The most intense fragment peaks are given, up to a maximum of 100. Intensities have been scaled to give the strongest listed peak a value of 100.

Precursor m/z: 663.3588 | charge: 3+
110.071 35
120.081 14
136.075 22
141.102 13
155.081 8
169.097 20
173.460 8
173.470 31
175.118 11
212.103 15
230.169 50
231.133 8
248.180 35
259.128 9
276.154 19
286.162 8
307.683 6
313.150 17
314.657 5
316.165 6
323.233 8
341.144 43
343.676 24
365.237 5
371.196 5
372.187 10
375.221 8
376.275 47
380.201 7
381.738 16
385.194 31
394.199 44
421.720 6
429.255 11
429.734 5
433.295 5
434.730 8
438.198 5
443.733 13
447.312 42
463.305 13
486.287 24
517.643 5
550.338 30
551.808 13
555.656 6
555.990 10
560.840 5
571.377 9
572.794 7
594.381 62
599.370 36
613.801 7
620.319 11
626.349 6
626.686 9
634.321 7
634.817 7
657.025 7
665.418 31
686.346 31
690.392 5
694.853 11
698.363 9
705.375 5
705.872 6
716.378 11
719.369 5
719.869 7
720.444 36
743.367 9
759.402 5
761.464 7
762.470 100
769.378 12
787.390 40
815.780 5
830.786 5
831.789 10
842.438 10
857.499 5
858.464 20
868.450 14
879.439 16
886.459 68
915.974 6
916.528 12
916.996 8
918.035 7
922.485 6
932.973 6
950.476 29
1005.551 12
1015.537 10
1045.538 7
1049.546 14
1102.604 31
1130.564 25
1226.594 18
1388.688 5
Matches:
#1 (+229.16)-FH(+57.02)DTVPGGEPAFAK(+229.16): 70%
#2 (+229.16)-FHD(+57.02)TVPGGEPAFAK(+229.16): 5%
The fragments leave the site open.
Fragment ions (top candidate): 110.071 (imm. H) | 120.081 (imm. F) | 141.102 (internal PA-CO) | 155.081 (internal PG) | 169.097 (internal PA) | 212.103 (internal PGG) | 230.169 (intact tag) | 286.162 (b2^2) | 316.165 (internal PAF) | 341.144 (internal PGGE) | 343.676 (b3^2) | 376.275 (y1) | 381.738 (y5^2) | 385.194 (b4-H2O^2) | 394.199 (b4^2) | 434.730 (b5-H2O^2) | 438.198 (internal PGGEP) | 443.733 (b5^2) | 447.312 (y2) | 551.808 (y9^2) | 594.381 (y3) | 613.801 (b9^2) | 665.418 (y4) | 686.346 (b3) | 762.470 (y5) | 769.378 (b4-H2O) | 787.390 (b4) | 858.464 (a5) | 868.450 (b5-H2O) | 886.459 (b5) | 1005.551 (y8) | 1102.604 (y9) | 1226.594 (b9)

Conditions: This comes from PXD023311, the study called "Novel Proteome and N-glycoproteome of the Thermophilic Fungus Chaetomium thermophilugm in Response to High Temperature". The specimen is from Thermochaetoides thermophila. Sample details: strain: CGMCC 3.17990; material: mycelium; medium: CCM medium; time: 3 days growth; temperature: 30, 50 and 55 °C mixed in one TMT set; fraction: 1. The proteins had been digested by trypsin. Acquisition details: instrument Q Exactive Plus, fragmentation HCD.